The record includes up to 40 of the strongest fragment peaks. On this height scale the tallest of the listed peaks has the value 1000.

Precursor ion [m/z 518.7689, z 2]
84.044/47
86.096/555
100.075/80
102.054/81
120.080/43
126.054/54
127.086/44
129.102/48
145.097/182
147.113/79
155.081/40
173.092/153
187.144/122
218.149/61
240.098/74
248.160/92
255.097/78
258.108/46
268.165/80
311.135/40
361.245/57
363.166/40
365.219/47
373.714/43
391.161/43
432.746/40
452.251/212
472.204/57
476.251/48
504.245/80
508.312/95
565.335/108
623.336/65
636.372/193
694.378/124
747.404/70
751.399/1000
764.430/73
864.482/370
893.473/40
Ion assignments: 147.11 = y1 +K | 218.15 = y2 +A | 452.25 = y4 +FS | 565.34 = y5 +L | 636.37 = y6 +A | 751.40 = y7 +D | 472.20 = b5 | 129.10 = y1-H2O | 84.04 = imm. E-H2O | 86.10 = imm. L/I | 102.05 = imm. E | 120.08 = imm. F
Possible sequences:
* VEGDALFSAK (prob. 0.98)
Modified residues: none | Molecular formula: C46H73N11O16 | Theoretical neutral mass: 1035.5237 Da | Error: -0.4 ppm | Intensity explained: 52% | Protein match: Endonuclease/exonuclease/phosphatase family protein (TGME49_293190, A0A125YFF2) | Protein positions: 172-181 | Taxon: Toxoplasma gondii | Order taken from the database: V1-G3, F7-S8

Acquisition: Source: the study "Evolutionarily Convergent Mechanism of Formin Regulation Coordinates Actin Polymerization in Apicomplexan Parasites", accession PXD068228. The sample was prepared from Toxoplasma gondii ME49. Sample details: strain: ME49; extract: in-gel tryptic digest. Cleaved with trypsin. The instrument in this experiment was Orbitrap Eclipse.